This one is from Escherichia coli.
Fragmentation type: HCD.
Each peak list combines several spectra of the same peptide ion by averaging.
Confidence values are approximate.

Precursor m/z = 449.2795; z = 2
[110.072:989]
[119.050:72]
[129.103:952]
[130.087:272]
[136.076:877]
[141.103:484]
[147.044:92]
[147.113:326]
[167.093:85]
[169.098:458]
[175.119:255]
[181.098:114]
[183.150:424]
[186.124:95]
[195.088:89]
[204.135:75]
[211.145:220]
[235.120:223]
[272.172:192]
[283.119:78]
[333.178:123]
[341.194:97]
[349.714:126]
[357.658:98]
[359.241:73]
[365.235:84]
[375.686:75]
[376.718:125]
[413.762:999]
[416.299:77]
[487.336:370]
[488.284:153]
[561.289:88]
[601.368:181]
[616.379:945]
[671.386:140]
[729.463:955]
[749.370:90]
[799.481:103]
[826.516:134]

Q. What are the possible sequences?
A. APLEALRK
Reliability: 0.99

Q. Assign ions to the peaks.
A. 413.76: y7 2+; 729.46: y6; 129.10: y1-H2O; 616.38: y5; 141.10: a2; 169.10: b2; 183.15: int(PL-CO); 487.34: y4; 147.11: y1; 130.09: y1-NH3; 211.15: int(PL); 826.52: y7; 365.24: y6 2+; 416.30: y3

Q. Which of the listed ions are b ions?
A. b2.